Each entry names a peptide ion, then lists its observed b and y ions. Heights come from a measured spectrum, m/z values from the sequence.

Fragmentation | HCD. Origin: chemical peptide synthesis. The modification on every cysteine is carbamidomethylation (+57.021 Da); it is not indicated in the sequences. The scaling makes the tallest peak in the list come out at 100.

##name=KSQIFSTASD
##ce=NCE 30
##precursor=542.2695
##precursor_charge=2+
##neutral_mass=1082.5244
#Peak m/z;Abundance;assignment
134.045;29.0;y1+
216.134;3.0;b2+
221.077;100.0;y2+
292.114;9.0;y3+
302.676;3.0;b5++
344.193;5.0;b3+
393.162;4.0;y4+
432.235;2.0;b8++
457.277;19.0;b4+
475.751;4.0;b9++
480.194;8.0;y5+
604.345;18.0;b5+
627.262;4.0;y6+
691.377;9.0;b6+
792.425;18.0;b7+
863.462;38.0;b8+
950.494;7.0;b9+

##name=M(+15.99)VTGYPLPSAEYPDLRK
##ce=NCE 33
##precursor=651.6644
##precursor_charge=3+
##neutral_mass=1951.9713
#Peak m/z;Abundance;assignment
147.113;2.0;y1+
247.111;33.0;b2+
303.214;2.0;y2+
314.692;8.0;y5++
348.159;13.0;b3+
396.224;6.0;y6++
405.180;11.0;b4+
416.298;62.0;y3+
460.745;2.0;y7++
496.264;3.0;y8++
531.325;4.0;y4+
539.780;4.0;y9++
568.244;34.0;b5+
588.306;82.0;y10++
628.378;55.0;y5+
644.848;4.0;y11++
665.296;9.0;b6+
693.375;16.0;y12++
774.906;4.0;y13++
778.380;12.0;b7+
791.441;33.0;y6+
803.417;2.0;y14++
853.941;4.0;y15++
903.475;2.0;y16++
920.484;21.0;y7+
991.521;21.0;y8+
1033.502;1.0;b10+
1078.553;27.0;y9+
1175.605;100.0;y10+
1288.690;5.0;y11+
1385.742;10.0;y12+

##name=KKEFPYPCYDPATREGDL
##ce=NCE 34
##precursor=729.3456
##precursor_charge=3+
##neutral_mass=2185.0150
#Peak m/z;Abundance;assignment
129.102;16.0;b2++
132.102;5.0;y1+
257.197;7.0;b2+
315.684;2.0;b5++
386.240;3.0;b3+
397.216;3.0;b6++
429.719;23.0;y8++
445.742;6.0;b7++
487.233;1.0;y9++
525.758;3.0;b8++
533.308;10.0;b4+
589.294;4.0;y5+
630.361;3.0;b5+
664.803;5.0;b10++
690.342;12.0;y6+
697.306;8.0;y12++
761.379;15.0;y7+
793.424;20.0;b6+
858.432;100.0;y8+
973.458;11.0;y9+
1050.508;3.0;b8+
1136.522;8.0;y10+
1296.552;3.0;y11+
1328.598;2.0;b10+
1393.605;1.0;y12+

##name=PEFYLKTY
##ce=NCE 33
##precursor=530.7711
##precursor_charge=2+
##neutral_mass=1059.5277
#Peak m/z;Abundance;assignment
182.081;76.0;y1+
227.103;100.0;b2+
283.129;38.0;y2+
374.171;43.0;b3+
411.224;41.0;y3+
440.234;11.0;b7++
524.308;20.0;y4+
537.234;22.0;b4+
650.318;15.0;b5+
687.371;15.0;y5+
778.413;6.0;b6+
834.440;28.0;y6+
879.461;9.0;b7+
963.482;15.0;y7+

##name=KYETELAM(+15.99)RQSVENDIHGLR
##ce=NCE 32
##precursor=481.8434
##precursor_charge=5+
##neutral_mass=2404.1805
#Peak m/z;Abundance;assignment
175.119;18.0;y1+
241.645;17.0;y4++
288.203;5.0;y2+
292.166;4.0;b2+
298.187;12.0;y5++
345.224;17.0;y3+
355.701;2.0;y6++
412.722;5.0;y7++
421.208;5.0;b3+
475.252;3.0;y12+++
477.244;9.0;y8++
482.283;100.0;y4+
522.256;8.0;b4+
524.263;8.0;y13+++
526.778;2.0;y9++
547.942;21.0;y14+++
570.294;3.0;y10++
585.637;6.0;y15+++
595.367;5.0;y5+
651.298;13.0;b5+
710.394;4.0;y6+
764.383;4.0;b6+
824.437;4.0;y7+
953.480;1.0;y8+

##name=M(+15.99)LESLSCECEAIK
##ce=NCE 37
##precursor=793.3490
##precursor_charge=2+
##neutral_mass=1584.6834
#Peak m/z;Abundance;assignment
147.113;28.0;y1+
260.197;15.0;y2+
261.127;100.0;b2+
331.234;24.0;y3+
390.169;61.0;b3+
460.277;16.0;y4+
477.201;10.0;b4+
620.307;32.0;y5+
749.350;15.0;y6+
909.380;18.0;y7+
996.412;47.0;y8+
1109.497;10.0;y9+
1196.529;27.0;y10+
1325.571;15.0;y11+
1438.655;2.0;y12+

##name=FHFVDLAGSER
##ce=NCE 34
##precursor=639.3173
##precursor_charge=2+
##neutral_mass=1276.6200
#Peak m/z;Abundance;assignment
175.119;9.0;y1+
285.135;100.0;b2+
432.203;29.0;b3+
448.215;6.0;y4+
519.252;8.0;y5+
531.271;2.0;b4+
565.783;21.0;y10++
632.336;31.0;y6+
646.298;3.0;b5+
747.363;24.0;y7+
759.382;1.0;b6+
846.432;42.0;y8+
993.500;92.0;y9+